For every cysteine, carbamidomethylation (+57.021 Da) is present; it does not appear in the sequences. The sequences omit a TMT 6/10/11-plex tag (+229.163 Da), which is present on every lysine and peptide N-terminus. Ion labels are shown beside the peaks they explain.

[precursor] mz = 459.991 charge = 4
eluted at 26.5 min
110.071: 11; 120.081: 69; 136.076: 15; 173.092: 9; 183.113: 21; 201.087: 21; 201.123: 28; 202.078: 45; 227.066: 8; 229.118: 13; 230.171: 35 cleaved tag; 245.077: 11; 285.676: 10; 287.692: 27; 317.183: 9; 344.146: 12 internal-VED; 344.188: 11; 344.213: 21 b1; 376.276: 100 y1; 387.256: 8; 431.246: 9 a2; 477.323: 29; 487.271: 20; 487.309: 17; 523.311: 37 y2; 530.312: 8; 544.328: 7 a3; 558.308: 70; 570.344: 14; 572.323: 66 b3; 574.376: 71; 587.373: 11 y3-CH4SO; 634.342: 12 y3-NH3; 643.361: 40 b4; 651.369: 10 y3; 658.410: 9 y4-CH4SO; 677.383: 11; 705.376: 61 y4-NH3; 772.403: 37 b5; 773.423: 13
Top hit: NDLAEVEDAQM(ox)K (0.99)
Chemical formula: C71[13C]8H131N17[15N]2O28S | Monoisotopic mass: 1835.9341 Da | Intensity explained: 45% | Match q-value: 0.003 | Neutral mass: 1835.935 Da | Order taken from the database: D2-L3, V6-A9

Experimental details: This one is from Chryseobacterium sp. P567. A doxycycline-degrading bacterium, Chryseobacterium sp. WX1, was studied to understand the molecular basis of doxycycline degradation. Cells were grown in triplicate in degradation medium with or without doxycycline (50 mg/L) for 24 h, and proteomes were compared by TMT-labelled quantitative proteomics, with the pooled TMT sample fractionated into 14 runs. Recorded for this sample: strain: WX1; material: cells; time: 24 h; medium: doxycycline degradation medium. Protein digestion was performed with trypsin. Instrument used: Orbitrap Exploris 480. Fragmentation used: HCD.